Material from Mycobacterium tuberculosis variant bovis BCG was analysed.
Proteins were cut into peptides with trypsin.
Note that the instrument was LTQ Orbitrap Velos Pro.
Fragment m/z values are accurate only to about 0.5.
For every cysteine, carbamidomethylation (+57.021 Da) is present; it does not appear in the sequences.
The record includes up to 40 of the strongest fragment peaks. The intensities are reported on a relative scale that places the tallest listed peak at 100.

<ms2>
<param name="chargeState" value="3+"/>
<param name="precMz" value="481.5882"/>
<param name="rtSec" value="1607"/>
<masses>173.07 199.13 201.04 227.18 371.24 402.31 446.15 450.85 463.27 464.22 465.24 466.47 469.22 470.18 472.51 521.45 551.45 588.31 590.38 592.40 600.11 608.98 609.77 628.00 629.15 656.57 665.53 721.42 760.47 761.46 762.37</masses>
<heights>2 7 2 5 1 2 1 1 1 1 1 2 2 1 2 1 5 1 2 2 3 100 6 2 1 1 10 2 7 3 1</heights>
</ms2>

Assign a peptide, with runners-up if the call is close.
1. LIDNQRDWINR, 99%

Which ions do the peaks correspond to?
199.13 is a(2); 227.18 is b(2); 551.45 is y(8) 2+; 608.98 is y(9) 2+; 665.53 is y(10) 2+